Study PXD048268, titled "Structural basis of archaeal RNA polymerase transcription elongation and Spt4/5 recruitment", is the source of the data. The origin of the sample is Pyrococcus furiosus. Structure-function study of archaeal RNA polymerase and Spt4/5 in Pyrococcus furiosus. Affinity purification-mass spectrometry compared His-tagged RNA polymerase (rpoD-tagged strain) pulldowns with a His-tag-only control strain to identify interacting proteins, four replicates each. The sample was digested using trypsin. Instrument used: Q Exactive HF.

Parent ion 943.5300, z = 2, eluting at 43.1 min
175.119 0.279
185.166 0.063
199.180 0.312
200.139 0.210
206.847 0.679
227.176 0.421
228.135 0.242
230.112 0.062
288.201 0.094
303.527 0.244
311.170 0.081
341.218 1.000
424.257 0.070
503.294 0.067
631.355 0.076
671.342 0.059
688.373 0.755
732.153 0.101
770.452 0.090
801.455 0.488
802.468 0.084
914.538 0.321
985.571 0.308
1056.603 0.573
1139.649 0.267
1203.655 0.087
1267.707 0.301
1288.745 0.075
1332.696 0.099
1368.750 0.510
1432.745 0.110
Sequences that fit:
#1 ILNITQM(ox)AALLGQQSIR, 99%
Elemental formula: C81H144N24O25S | Calculated monoisotopic mass: 1885.0455 Da | Error: -0.0 ppm | Share of listed intensity explained: 80% | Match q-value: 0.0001
Matched peaks: {"y1": 175.119, "y2": 288.201, "y4": 503.294, "y5": 631.355, "y6": 688.373, "y7": 801.455, "y8": 914.538, "y9": 985.571, "y10": 1056.603, "y11": 1203.655, "y13": 1432.745, "b2": 227.176, "b3": 341.218, "y6-NH3": 671.342, "y11-CH4SO": 1139.649, "y12-CH4SO": 1267.707, "y13-CH4SO": 1368.750, "a2": 199.180, "int. LN-CO": 200.139, "int. LN": 228.135, "int. TQ": 230.112}